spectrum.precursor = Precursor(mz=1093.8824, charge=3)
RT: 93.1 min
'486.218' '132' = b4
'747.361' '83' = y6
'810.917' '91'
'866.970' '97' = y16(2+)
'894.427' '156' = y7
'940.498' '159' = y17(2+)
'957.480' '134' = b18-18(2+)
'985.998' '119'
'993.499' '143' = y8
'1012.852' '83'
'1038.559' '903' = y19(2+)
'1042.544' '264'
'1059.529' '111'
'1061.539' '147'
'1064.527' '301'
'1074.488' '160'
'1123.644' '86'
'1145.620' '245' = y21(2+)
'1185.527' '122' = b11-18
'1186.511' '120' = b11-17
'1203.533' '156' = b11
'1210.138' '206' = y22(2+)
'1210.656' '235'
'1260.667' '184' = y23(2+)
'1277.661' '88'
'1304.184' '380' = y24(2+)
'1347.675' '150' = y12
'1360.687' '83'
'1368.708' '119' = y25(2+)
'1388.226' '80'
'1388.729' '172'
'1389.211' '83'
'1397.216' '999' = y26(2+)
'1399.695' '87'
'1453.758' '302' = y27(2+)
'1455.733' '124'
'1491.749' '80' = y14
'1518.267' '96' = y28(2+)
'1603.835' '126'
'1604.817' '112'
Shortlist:
#1 NEEIGESTETLPVFLKGSPGSLVFNTDQ[Deamidated]IR isolated at M+1, probability 0.90
Calculated mass: 3277.6354 Da
Matched intensity: 66%
Cleavages seen: 16 of 29
Observed mass: 3278.625 Da (M+1 peak)

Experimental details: Digestion: trypsin. Instrument and fragmentation method: LTQ Orbitrap Velos, CID.